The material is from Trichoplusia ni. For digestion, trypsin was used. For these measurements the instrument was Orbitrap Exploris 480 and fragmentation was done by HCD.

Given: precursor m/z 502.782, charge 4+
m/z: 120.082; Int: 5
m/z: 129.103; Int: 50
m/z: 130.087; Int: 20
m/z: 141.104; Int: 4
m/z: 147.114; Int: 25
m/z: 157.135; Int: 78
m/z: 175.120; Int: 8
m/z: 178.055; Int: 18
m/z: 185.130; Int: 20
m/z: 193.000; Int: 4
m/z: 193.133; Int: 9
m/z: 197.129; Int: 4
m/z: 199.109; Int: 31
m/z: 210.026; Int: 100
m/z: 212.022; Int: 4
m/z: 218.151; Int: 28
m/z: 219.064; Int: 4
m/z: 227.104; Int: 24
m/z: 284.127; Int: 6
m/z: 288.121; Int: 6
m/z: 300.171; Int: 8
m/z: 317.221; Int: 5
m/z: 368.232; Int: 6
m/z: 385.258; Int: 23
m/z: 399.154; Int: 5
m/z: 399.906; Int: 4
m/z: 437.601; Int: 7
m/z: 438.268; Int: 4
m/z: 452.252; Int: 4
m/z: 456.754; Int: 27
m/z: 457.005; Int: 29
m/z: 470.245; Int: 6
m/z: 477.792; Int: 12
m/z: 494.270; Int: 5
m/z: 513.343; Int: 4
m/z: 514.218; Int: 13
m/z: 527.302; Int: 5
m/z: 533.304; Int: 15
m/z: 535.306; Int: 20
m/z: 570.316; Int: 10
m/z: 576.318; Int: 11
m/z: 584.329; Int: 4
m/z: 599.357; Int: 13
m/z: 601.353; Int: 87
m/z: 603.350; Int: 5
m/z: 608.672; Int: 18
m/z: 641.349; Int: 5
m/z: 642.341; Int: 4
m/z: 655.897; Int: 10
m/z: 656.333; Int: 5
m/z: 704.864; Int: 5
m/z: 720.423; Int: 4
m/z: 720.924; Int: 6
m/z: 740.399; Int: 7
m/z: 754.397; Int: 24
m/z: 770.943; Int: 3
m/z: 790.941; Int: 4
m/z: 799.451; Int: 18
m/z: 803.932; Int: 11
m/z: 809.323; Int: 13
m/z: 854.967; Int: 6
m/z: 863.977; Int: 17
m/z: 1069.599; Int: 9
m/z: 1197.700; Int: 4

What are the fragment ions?
  147.114 y1+ +K
  218.151 y2+ +A
  317.221 y3+ +V
  513.343 y5+ +PV
  477.792 y9++
  1069.599 y10+ +D
  535.306 y10++
  1197.700 y11+ +K
  599.357 y11++
  399.906 y11+++
  655.897 y12++ +I
  437.601 y12+++
  720.423 y13++ +E
  770.943 y14++ +T
  799.451 y15++ +G
  533.304 y15+++
  863.977 y16++ +E
  576.318 y16+++
  608.672 y17+++ +P
  456.754 y17++++
  185.130 b2+ +AL
  129.103 y1-H2O+
  130.087 y1-NH3+
  790.941 y15-NH3++
  854.967 y16-H2O++
  157.135 a2+
  284.127 internal PEG
  288.121 internal EGT
  514.218 internal PEGTE
  457.005 y17++++ iso1
  720.924 y13++ iso1

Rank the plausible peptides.
ALPEGTEIKDGERVPVVAK (99%)